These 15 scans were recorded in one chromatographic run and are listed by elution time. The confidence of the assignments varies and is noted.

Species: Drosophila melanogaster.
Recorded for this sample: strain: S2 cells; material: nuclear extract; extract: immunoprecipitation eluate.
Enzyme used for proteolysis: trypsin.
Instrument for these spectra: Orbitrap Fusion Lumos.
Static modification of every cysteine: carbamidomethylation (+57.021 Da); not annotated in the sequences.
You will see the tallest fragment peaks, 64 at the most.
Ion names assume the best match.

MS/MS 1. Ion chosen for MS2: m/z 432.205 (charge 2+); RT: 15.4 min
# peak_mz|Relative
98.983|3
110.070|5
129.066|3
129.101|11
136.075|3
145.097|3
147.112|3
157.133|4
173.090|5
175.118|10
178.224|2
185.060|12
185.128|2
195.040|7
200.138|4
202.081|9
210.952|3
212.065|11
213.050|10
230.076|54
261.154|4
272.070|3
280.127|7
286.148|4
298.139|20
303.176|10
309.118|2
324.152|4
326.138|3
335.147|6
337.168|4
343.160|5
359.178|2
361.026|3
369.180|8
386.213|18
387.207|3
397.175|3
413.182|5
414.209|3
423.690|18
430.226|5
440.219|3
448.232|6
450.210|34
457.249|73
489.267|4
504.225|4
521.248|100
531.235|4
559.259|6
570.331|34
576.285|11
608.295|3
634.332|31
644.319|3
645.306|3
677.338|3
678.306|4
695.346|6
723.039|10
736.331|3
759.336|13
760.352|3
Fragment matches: 175.118 is y(1), 303.176 is y(2), 450.210 is y(3), 521.248 is y(4), 634.332 is y(5), 230.076 is b(2), 343.160 is b(3), 286.148 is y(2)-NH3, 386.213 is y(3)-CH4SO, 457.249 is y(4)-CH4SO, 504.225 is y(4)-NH3, 570.331 is y(5)-CH4SO, 212.065 is b(2)-H2O, 213.050 is b(2)-NH3, 202.081 is a(2), 423.690 is parent-NH3^2, 157.133 is internal IA-CO, 185.128 is internal IA
Top candidate: DNIAM[+15.9949]QR (prob. 99%)
Chemical formula: C33H58N12O13S
Calculated mass: 862.3967 Da
Bonds covered: 5 of 6
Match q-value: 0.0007

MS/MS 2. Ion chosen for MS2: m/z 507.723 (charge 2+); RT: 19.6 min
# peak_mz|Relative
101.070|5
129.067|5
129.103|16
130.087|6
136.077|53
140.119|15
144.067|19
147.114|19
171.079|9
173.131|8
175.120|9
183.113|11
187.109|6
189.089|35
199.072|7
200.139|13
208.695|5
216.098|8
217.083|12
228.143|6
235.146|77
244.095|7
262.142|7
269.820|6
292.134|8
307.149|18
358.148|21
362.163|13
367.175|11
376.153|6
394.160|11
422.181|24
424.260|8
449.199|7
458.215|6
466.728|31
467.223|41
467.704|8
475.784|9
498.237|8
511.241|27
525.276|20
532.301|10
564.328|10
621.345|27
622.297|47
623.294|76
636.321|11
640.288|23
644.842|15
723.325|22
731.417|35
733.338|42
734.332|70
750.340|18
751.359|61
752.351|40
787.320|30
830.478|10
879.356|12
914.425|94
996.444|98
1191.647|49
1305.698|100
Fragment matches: 147.114 is y(1), 307.149 is y(2), 511.241 is y(4), 640.288 is y(5), 787.320 is y(6), 394.160 is y(6)^2, 129.103 is y(1)-H2O, 130.087 is y(1)-NH3, 723.325 is y(6)-CH4SO, 362.163 is y(6)-CH4SO^2, 358.148 is b(3)-NH3, 101.070 is a(1), 200.139 is a(2)
Top candidate: QVM[+15.9949]EGFCK (prob. 90%)
Chemical formula: C42H67N11O14S2
Calculated mass: 1013.4310 Da
Bonds covered: 5 of 7
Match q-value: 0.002

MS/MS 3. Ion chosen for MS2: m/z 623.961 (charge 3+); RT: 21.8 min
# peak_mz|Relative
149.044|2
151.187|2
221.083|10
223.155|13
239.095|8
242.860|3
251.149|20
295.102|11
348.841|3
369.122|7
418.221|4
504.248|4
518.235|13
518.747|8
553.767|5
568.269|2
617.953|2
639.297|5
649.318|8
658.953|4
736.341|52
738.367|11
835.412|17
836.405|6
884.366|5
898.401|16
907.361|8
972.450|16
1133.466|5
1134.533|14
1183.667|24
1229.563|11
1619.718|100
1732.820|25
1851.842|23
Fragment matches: 649.318 is y(6), 736.341 is y(7), 835.412 is y(8), 972.450 is y(9), 1619.718 is y(15), 1732.820 is y(16), 251.149 is b(2), 568.269 is b(5), 639.297 is b(6), 738.367 is b(7), 898.401 is b(8), 518.235 is b(9)^2, 1134.533 is b(10), 223.155 is a(2), 617.953 is parent-H2O^3
Top candidate: HLTTDAVCHVSGVCASR (prob. 99%)
Chemical formula: C75H124N26O26S2
Calculated mass: 1868.8622 Da
Bonds covered: 9 of 16
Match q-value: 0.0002

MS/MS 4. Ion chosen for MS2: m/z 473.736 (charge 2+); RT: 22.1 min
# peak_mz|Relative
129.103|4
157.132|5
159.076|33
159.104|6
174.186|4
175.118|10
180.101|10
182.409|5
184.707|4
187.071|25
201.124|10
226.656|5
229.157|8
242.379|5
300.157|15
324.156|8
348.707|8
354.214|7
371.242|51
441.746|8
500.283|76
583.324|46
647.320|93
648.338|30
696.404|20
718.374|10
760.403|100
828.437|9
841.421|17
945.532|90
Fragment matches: 175.118 is y(1), 371.242 is y(3), 500.283 is y(4), 647.320 is y(5), 324.156 is y(5)^2, 760.403 is y(6), 187.071 is b(2), 300.157 is b(3), 354.214 is y(3)-NH3, 583.324 is y(5)-CH4SO, 696.404 is y(6)-CH4SO, 159.076 is a(2)
Top candidate: DALM[+15.9949]EPVR (prob. 99%)
Chemical formula: C39H67N11O14S
Calculated mass: 945.4590 Da
Bonds covered: 5 of 7
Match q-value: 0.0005

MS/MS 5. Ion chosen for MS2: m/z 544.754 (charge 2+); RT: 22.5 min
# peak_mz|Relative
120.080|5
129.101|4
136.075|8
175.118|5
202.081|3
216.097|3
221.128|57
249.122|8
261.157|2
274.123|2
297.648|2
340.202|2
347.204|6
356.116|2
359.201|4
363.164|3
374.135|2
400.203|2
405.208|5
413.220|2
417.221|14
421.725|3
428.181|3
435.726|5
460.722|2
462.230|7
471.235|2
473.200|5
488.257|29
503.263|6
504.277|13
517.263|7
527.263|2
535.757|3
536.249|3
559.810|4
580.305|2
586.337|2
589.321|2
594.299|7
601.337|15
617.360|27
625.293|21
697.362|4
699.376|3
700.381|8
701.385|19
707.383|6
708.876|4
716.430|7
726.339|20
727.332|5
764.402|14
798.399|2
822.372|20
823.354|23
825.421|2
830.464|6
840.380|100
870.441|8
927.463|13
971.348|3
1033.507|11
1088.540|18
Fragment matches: 175.118 is y(1), 347.204 is y(3), 462.230 is y(4), 625.293 is y(5), 726.339 is y(6), 840.380 is y(7), 249.122 is b(2), 363.164 is b(3), 822.372 is y(7)-H2O, 823.354 is y(7)-NH3, 221.128 is a(2), 216.097 is internal NT, 120.080 is imm F, 136.075 is imm Y
Top candidate: TFNTYDTAR (prob. 99%)
Chemical formula: C47H69N13O17
Calculated mass: 1087.4934 Da
Bonds covered: 6 of 8
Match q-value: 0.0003
Another precursor seems to contribute: AKQEHIYYIAGANR [z=3] - 417.221 is y(4), 488.257 is y(5), 594.299 is b(5), 601.337 is y(6), 707.383 is b(6), 764.402 is y(7), 870.441 is b(7), 927.463 is y(8), 1033.507 is b(8)

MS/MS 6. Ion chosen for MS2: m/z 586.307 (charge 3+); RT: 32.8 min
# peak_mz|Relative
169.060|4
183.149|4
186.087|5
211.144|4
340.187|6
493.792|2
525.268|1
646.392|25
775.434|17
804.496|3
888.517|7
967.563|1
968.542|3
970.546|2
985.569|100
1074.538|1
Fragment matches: 1074.538 is y(9)
Top candidate: LEQQALLEEEAEAKR (prob. 60%)

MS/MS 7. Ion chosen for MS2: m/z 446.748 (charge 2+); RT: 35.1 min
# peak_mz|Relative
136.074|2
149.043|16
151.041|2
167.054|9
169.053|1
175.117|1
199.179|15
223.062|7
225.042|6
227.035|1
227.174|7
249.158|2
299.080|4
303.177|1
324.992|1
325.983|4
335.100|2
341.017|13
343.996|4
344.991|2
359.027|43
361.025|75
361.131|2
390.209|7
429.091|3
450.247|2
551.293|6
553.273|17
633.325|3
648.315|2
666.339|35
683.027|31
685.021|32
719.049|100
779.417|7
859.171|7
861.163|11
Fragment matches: 175.117 is y(1), 303.177 is y(3), 450.247 is y(4), 551.293 is y(5), 779.417 is y(7), 390.209 is y(7)^2, 227.174 is b(2), 648.315 is y(6)-H2O, 199.179 is a(2)
Top candidate: LLDTFAGR (prob. 90%)
Chemical formula: C40H65N11O12
Calculated mass: 891.4814 Da
Bonds covered: 6 of 7
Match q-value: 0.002

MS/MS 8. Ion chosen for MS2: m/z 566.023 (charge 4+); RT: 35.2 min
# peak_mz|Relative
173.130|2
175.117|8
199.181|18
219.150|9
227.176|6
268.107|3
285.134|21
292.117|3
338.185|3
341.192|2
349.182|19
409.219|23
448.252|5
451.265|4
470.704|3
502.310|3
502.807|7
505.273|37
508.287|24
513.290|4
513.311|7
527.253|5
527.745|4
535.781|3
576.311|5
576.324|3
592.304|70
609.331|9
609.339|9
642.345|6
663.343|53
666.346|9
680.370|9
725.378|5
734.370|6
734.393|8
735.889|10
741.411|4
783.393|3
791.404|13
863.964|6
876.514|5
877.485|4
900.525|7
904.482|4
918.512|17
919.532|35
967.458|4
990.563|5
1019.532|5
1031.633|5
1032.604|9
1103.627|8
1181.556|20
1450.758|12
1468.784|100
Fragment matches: 175.117 is y(1), 338.185 is y(2), 409.219 is y(3), 508.287 is y(4), 609.339 is y(5), 680.370 is y(6), 967.458 is y(9), 285.134 is b(2), 470.704 is b(8)^2, 527.253 is b(9)^2, 1181.556 is b(10), 592.304 is y(5)-NH3, 663.343 is y(6)-NH3
Top candidate: FHPYHGSNIQLGDDATVAYR (prob. 99%)
Chemical formula: C101H145N29O31
Calculated mass: 2260.0661 Da
Bonds covered: 11 of 19
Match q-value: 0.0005

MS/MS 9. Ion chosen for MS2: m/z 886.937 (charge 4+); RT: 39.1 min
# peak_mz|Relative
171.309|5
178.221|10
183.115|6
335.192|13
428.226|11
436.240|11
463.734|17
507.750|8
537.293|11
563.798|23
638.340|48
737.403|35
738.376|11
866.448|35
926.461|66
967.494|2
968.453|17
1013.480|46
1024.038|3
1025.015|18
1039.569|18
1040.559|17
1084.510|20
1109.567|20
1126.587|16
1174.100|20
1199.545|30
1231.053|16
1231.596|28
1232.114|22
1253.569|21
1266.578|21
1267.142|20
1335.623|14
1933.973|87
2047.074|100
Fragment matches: 335.192 is y(3), 436.240 is y(4), 537.293 is y(5), 638.340 is y(6), 737.403 is y(7), 866.448 is y(8), 1013.480 is y(9), 1084.510 is y(10), 1199.545 is y(11), 1253.569 is y(24)^2, 428.226 is b(8)^2, 926.461 is b(9), 463.734 is b(9)^2, 1039.569 is b(10), 1126.587 is b(11), 563.798 is b(11)^2, 1933.973 is b(18), 967.494 is b(18)^2, 2047.074 is b(19), 1024.038 is b(19)^2, 1109.567 is b(22)^2
Top candidate: TERPVNSAAISPIM[+15.9949]DHVVLGGGQDAM[+15.9949]EVTTTSTK (prob. 90%)
Chemical formula: C147H246N42O55S2
Calculated mass: 3543.7185 Da
Bonds covered: 16 of 33
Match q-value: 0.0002

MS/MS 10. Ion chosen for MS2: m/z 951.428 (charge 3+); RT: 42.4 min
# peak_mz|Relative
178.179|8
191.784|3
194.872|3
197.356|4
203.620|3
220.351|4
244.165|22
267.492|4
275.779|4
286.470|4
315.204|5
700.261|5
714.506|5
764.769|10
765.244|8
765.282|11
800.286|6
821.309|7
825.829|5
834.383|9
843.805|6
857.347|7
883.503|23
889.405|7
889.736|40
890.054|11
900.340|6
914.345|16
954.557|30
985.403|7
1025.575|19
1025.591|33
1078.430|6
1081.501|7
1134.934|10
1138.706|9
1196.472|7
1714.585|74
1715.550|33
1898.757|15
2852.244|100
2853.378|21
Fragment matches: 244.165 is y(2), 315.204 is y(3), 954.557 is y(10), 1025.591 is y(11), 1081.501 is y(20)^2, 889.405 is y(24)^3, 1714.585 is b(14), 914.345 is b(15)^2, 1134.934 is b(20)^2, 2852.244 is parent
Top candidate: DAPYDEHCAHCDNEIAAGELVVAAPK (prob. 90%)
Chemical formula: C120H182N34O43S2
Calculated mass: 2851.2541 Da
Bonds covered: 8 of 25
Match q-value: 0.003

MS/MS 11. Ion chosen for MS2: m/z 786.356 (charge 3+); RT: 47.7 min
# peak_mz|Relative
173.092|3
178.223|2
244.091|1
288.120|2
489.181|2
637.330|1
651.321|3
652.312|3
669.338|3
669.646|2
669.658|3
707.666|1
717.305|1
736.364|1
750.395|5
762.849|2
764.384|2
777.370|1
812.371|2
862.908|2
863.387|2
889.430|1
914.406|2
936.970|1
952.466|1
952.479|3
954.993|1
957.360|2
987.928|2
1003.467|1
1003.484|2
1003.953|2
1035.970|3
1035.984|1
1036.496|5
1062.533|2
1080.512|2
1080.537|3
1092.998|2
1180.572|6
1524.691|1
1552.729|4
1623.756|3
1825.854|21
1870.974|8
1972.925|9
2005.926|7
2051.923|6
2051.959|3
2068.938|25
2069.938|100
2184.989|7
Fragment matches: 637.330 is y(5), 952.479 is y(8), 1080.537 is y(9), 1524.691 is y(12), 762.849 is y(12)^2, 1623.756 is y(13), 812.371 is y(13)^2, 862.908 is y(14)^2, 1825.854 is y(15), 1972.925 is y(16), 2069.938 is y(17), 2184.989 is y(18), 1092.998 is y(18)^2, 173.092 is b(2), 288.120 is b(3), 1062.533 is y(9)-H2O, 2051.923 is y(17)-H2O
Top candidate: TADPM[+15.9949]TTVCFHQSDIGEYIR (prob. 99%)
Chemical formula: C100H153N27O35S2
Calculated mass: 2356.0464 Da
Bonds covered: 10 of 19
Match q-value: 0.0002

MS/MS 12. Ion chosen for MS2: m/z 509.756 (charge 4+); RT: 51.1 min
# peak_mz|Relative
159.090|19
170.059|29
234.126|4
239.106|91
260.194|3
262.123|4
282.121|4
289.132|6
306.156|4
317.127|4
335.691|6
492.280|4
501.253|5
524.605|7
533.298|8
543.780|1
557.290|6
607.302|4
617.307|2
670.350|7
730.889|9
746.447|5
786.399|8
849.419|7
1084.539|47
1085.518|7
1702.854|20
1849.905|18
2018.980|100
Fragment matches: 260.194 is y(2), 533.298 is y(4), 670.350 is y(5), 335.691 is y(5)^2, 1084.539 is y(9), 730.889 is y(12)^2, 1702.854 is y(14), 1849.905 is y(15), 617.307 is y(15)^3, 786.399 is y(13)-NH3^2, 306.156 is a(2), 159.090 is imm W
Top candidate: WFNQTFKPDTTHSWLK (prob. 90%)
Chemical formula: C97H134N24O25
Calculated mass: 2034.9952 Da
Bonds covered: 7 of 15
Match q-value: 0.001

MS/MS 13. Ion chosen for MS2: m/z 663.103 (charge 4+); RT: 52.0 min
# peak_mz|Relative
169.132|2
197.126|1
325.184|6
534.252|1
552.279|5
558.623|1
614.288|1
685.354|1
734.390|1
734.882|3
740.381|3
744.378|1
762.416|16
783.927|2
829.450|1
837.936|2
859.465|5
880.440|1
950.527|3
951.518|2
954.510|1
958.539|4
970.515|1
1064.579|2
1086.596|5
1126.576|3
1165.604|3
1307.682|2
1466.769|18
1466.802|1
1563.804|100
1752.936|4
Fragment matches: 740.381 is y(7), 950.527 is y(9), 1165.604 is y(12), 685.354 is y(14)^2, 1563.804 is y(16), 552.279 is b(5), 762.416 is b(7), 859.465 is b(8), 958.539 is b(9), 1086.596 is b(10), 734.390 is b(14)-NH3^2
Top candidate: HELTAPLPVQPPGFGASPLGGHNISR (prob. 90%)
Chemical formula: C119H185N35O34
Calculated mass: 2648.3823 Da
Bonds covered: 9 of 25
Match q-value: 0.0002

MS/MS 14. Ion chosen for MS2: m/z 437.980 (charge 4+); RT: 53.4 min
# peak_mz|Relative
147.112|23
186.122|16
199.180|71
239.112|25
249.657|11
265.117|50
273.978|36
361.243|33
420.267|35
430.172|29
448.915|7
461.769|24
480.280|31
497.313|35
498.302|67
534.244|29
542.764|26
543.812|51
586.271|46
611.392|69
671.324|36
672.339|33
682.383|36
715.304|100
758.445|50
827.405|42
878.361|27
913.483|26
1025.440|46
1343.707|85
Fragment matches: 147.112 is y(1), 361.243 is y(3), 498.302 is y(4), 249.657 is y(4)^2, 611.392 is y(5), 758.445 is y(6), 1343.707 is y(11), 430.172 is internal YEH
Top candidate: LYEHGVEYFLHTIK (prob. 90%)
Chemical formula: C84H121N19O22
Calculated mass: 1747.8934 Da
Bonds covered: 6 of 13
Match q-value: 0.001

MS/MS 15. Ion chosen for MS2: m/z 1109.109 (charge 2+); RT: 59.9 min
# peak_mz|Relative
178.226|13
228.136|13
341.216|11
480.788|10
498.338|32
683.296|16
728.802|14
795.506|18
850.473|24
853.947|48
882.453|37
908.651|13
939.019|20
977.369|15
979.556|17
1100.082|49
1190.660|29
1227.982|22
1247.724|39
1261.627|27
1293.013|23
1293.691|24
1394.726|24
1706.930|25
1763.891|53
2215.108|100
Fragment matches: 498.338 is y(4), 795.506 is y(7), 1247.724 is y(13), 1394.726 is y(14), 853.947 is y(18)^2, 1763.891 is y(19), 882.453 is y(19)^2, 939.019 is y(20)^2, 228.136 is b(2), 341.216 is b(3), 1100.082 is parent-H2O^2
Top candidate: QVLLGPGSAM[+15.9949]GPGGPSPSLPLIR (prob. 90%)
Chemical formula: C98H165N27O29S
Calculated mass: 2216.1987 Da
Bonds covered: 8 of 22
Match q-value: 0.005